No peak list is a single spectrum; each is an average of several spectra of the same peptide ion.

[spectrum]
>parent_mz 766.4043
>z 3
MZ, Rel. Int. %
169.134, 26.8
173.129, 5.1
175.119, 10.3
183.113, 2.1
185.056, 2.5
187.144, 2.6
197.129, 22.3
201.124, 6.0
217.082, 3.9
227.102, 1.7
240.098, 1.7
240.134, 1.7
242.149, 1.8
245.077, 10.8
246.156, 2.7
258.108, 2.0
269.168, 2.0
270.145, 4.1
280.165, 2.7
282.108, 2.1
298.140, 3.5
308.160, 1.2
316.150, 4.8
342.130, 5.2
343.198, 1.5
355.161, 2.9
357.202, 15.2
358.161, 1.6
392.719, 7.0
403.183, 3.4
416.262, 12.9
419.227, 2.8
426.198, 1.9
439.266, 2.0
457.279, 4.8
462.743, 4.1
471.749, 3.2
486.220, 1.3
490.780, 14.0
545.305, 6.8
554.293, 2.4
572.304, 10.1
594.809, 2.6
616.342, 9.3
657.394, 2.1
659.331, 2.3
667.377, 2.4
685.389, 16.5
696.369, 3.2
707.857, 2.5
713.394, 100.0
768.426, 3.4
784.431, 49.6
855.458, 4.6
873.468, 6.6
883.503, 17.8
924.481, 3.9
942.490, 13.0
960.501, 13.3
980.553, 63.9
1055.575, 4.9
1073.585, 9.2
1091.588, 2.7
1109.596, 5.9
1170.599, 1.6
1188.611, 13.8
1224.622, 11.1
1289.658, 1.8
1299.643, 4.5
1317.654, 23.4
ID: KGGTIDITSSIDEPVAPAEGIAR (almost certain, 99%)
PTMs: none | Calculated mass: 2296.1911 Da | Bond coverage: 16 of 22 | Taxon: Escherichia coli | Order not fixed by the main ion series: K1-I5, T8-S9, G20-I21
Interpreted peaks:
169.134	int(PV-CO)
173.129	int(SI-CO)
175.119	y1+
183.113	int(SI-H2O)
197.129	int(PV)
201.124	int(SI)
217.082	int(DE-CO)
227.102	int(EP)
240.098	int(AEG-H2O)
240.134	int(APA)
242.149	int(GIA)
245.077	int(DE)
246.156	y2+
258.108	int(AEG)
298.140	int(PAE)
316.150	int(SID)
342.130	int(DEP)
343.198	b7++
355.161	int(PAEG)
357.202	y7++
358.161	int(IDE)
392.719	y8++
403.183	int(SSID)
416.262	y4+
439.266	b5-H2O+
457.279	b5+
471.749	b10-H2O++
490.780	y10++
545.305	y5+
554.293	b6-H2O+
572.304	b6+
594.809	b12++
616.342	y6+
657.394	a7+
659.331	b13++
667.377	b7-H2O+
685.389	b7+
696.369	y7-NH3+
707.857	b14++
713.394	y7+
768.426	b8-H2O+
784.431	y8+
855.458	b9-H2O+
873.468	b9+
883.503	y9+
942.490	b10-H2O+
960.501	b10+
980.553	y10+
1055.575	b11-H2O+
1073.585	b11+
1091.588	y11-H2O+
1109.596	y11+
1170.599	b12-H2O+
1188.611	b12+
1224.622	y12+
1289.658	a13+
1299.643	b13-H2O+
1317.654	b13+

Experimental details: The sample was taken from Escherichia coli. The technique used to fragment the peptides was HCD.